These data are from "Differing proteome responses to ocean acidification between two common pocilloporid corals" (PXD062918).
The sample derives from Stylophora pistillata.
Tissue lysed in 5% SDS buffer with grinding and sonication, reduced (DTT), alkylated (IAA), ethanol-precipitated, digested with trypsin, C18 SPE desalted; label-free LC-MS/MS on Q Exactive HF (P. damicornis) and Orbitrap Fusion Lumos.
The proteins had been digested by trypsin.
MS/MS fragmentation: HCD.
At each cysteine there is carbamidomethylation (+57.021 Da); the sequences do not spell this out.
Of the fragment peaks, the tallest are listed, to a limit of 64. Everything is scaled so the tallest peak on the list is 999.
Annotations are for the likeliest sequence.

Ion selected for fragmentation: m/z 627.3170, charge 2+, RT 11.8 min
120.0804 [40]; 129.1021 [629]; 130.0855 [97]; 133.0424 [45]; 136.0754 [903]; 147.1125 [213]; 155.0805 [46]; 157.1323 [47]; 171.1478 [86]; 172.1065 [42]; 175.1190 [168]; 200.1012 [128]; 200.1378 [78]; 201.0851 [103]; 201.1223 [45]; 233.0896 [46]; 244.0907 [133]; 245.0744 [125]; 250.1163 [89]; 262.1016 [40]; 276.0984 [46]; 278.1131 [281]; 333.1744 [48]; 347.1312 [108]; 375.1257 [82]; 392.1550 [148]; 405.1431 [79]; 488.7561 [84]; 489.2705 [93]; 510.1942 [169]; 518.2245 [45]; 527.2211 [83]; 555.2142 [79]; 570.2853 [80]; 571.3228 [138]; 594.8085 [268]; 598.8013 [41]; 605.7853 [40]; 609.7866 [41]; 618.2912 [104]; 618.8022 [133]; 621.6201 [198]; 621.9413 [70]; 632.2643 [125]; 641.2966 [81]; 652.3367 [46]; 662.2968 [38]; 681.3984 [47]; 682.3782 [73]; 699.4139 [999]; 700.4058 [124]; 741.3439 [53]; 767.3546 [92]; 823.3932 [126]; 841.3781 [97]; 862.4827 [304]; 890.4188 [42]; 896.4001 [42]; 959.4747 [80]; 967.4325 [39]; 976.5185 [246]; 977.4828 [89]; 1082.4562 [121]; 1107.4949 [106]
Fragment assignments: 129.1021 [y1-H2O], 130.0855 [y1-NH3], 136.0754 [imm Y], 147.1125 [y1], 250.1163 [a3], 278.1131 [b3], 333.1744 [y3], 375.1257 [b4-NH3], 392.1550 [b4], 488.7561 [y8²⁺], 489.2705 [y4], 527.2211 [a5], 555.2142 [b5], 570.2853 [y9²⁺], 598.8013 [y10²⁺], 618.8022 [precursor-NH3²⁺], 681.3984 [y6-H2O], 682.3782 [y6-NH3], 699.4139 [y6], 862.4827 [y7], 959.4747 [y8-NH3], 976.5185 [y8], 1107.4949 [b10]
Rank 1: GGYNYPLRGEK (firm, 99%)
PTMs: none; Chemical formula: C56H84N16O17; Calculated monoisotopic mass: 1252.6200 Da; Precursor error: -0.5 ppm; Explained intensity: 58%; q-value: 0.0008; Protein's organism: Stylophora pistillata; Neutral mass: 1252.619 Da; Residues the ladder does not order: P6-L7, G9-E10